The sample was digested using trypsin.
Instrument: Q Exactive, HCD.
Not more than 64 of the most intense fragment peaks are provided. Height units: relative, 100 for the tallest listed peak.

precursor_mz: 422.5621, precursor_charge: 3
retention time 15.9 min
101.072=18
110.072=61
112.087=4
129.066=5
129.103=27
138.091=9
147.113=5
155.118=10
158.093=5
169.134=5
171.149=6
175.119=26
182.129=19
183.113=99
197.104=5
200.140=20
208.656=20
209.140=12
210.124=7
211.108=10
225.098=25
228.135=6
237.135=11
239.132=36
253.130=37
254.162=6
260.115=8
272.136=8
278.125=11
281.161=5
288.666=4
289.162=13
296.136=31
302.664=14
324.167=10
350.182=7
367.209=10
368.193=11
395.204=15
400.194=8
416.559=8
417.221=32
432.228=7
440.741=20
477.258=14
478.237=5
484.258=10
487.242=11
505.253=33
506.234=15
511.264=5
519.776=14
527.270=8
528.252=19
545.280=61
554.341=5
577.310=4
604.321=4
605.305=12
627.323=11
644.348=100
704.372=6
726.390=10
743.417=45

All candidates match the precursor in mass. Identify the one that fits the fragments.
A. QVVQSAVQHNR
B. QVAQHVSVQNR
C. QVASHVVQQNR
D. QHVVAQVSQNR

C: QVASHVVQQNR. Tally of matched b and y ions: 4 for A, 6 for B, 10 for C and 3 for D.

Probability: 0.99
Assignments:
| m/z | ion |
|---|---|
| 175.119 | y1+ |
| 289.162 | y2+ |
| 417.221 | y3+ |
| 545.280 | y4+ |
| 644.348 | y5+ |
| 743.417 | y6+ |
| 440.741 | y7++ |
| 484.258 | y8++ |
| 519.776 | y9++ |
| 228.135 | b2+ |
| 158.093 | y1-NH3+ |
| 272.136 | y2-NH3+ |
| 400.194 | y3-NH3+ |
| 527.270 | y4-H2O+ |
| 528.252 | y4-NH3+ |
| 627.323 | y5-NH3+ |
| 726.390 | y6-NH3+ |
| 432.228 | y7-NH3++ |
| 511.264 | y9-NH3++ |
| 210.124 | b2-H2O+ |
| 211.108 | b2-NH3+ |
| 281.161 | b3-H2O+ |
| 368.193 | b4-H2O+ |
| 505.253 | b5-H2O+ |
| 506.234 | b5-NH3+ |
| 253.130 | b5-H2O++ |
| 604.321 | b6-H2O+ |
| 605.305 | b6-NH3+ |
| 302.664 | b6-H2O++ |
| 704.372 | b7-NH3+ |
| 101.072 | a1+ |
| 200.140 | a2+ |
| 416.559 | prec-H2O+++ |
| 197.104 | SH-CO internal |
| 209.140 | HV-CO internal |
| 225.098 | SH internal |
| 237.135 | HV internal |
| 278.125 | ASH-H2O internal |
| 296.136 | ASH internal |
| 324.167 | SHV internal |
| 395.204 | VASH internal |
| 110.072 | Imm-H |
| 112.087 | Imm-R-NH3 |